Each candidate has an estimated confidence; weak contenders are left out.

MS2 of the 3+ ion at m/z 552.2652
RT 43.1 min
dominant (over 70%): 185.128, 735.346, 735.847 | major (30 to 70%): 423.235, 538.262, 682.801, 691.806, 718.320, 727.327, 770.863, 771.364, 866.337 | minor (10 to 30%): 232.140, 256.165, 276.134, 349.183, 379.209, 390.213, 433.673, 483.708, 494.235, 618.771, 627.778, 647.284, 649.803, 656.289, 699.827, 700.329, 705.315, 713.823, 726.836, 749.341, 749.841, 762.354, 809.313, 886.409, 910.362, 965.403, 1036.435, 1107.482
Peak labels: y3 at 423.235, y8 at 910.362, b2 at 185.128, b3 at 256.165, y13-NH3 2+ at 691.806, y14-H2O 2+ at 726.836, y14-NH3 2+ at 727.327, y15-H2O 2+ at 762.354
Best match: LAATFAAVGGAYDFTR + an aluminium ion in place of three protons (+23.958 Da) (site open)
ID confidence: 0.40
Other candidates: nothing close

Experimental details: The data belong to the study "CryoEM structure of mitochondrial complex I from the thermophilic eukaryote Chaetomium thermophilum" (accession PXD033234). Sample from Thermochaetoides thermophila. Sample conditions: material: purified mitochondrial complex I. The peptides come from proteins digested with trypsin. The peptide ions were fragmented by HCD; the mass spectrometer was Orbitrap Fusion Lumos.